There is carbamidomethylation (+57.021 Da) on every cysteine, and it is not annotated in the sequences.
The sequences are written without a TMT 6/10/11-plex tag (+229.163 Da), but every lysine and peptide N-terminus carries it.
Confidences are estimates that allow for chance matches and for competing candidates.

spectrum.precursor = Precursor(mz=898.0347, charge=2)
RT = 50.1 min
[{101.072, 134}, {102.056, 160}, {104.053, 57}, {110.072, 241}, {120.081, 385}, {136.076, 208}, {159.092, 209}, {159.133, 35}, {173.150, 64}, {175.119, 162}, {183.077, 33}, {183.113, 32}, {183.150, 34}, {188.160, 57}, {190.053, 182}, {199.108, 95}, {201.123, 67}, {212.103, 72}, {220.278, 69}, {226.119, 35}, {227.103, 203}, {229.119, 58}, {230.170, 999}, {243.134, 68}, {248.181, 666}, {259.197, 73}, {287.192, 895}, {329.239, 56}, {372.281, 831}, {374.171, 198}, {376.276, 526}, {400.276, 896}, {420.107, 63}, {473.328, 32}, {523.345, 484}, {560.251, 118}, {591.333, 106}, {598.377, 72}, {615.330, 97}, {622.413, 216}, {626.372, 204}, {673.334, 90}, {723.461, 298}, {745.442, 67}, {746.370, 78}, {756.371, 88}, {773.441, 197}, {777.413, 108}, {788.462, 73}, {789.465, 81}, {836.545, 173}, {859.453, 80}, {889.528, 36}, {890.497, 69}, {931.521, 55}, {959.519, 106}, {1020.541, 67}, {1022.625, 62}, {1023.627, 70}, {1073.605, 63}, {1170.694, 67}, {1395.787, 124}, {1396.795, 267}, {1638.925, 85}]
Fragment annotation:
376.276: y1
523.345: y2
622.413: y3
723.461: y4
836.545: y5
1022.625: y6
1395.787: y9
287.192: b1
400.276: b2
626.372: b4
773.441: b5
959.519: b6
259.197: a1
372.281: a2
598.377: a4
745.442: a5
931.521: a6
183.113: internal-TV-H2O
199.108: internal-PE-CO
201.123: internal-TV
227.103: internal-PE
374.171: internal-PEF
560.251: internal-PEFW
673.334: internal-PEFWL
102.056: imm(E)
120.081: imm(F)
159.092: imm(W)
230.170: tag ion
1023.627: y6 isotope
Top candidate: GIPEFWLTVFK, probability 99%
PTMs: only the fixed ones | Chemical formula: C84[13C]8H137N15[15N]2O19 | Calculated monoisotopic mass: 1794.0486 Da | Precursor neutral mass: 1794.055 Da

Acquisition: This sample is of Homo sapiens origin. For digestion, trypsin was used. Precursors were fragmented using HCD.